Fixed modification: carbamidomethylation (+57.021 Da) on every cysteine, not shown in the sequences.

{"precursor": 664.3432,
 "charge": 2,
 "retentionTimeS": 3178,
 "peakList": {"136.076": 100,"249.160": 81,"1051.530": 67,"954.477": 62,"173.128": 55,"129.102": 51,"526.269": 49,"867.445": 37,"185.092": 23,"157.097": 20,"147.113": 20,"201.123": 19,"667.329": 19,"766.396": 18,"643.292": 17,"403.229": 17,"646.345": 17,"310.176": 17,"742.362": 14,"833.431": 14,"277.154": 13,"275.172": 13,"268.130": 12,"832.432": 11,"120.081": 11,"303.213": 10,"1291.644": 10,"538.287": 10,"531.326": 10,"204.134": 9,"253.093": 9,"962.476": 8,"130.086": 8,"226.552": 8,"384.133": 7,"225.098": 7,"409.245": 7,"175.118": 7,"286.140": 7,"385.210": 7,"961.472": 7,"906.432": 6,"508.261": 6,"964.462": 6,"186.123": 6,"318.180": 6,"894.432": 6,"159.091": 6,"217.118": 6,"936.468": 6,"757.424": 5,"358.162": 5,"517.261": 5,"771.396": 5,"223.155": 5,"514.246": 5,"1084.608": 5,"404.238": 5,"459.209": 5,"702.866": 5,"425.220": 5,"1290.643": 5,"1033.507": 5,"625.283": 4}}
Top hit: LYPSTVEEVYK (confidence 99%)
PTMs: none; Precursor mass error: +0.8 ppm; Share of listed intensity explained: 72%; Backbone bonds with an ion: 9 of 10; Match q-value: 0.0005
Peaks accounted for:
  136.08 Imm-Y
  249.16 a2
  1051.53 y9
  954.48 y8
  173.13 int(TV-CO)
  129.10 y1-H2O
  526.27 y9²⁺
  867.45 y7
  185.09 int(PS)
  157.10 int(PS-CO)
  147.11 y1
  201.12 int(TV)
  667.33 y5
  766.40 y6
  643.29 int(PSTVEE)
  310.18 y2
  277.15 b2
  268.13 int(PST-H2O)
  538.29 y4
  130.09 y1-NH3
  409.25 y3
  286.14 int(PST)
  385.21 int(PSTV)
  936.47 y8-H2O
  358.16 int(VEE)
  517.26 y9-H2O²⁺
  459.21 int(TVEE)
  425.22 y7-H2O²⁺

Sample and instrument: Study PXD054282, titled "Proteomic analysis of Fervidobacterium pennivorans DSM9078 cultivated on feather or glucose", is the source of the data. Sample origin: Fervidobacterium pennivorans DSM 9078. Sample conditions: strain: DSM 9078; genome: CP003260. Proteins were cut into peptides with trypsin. What were the spectra measured on? Orbitrap Exploris 480.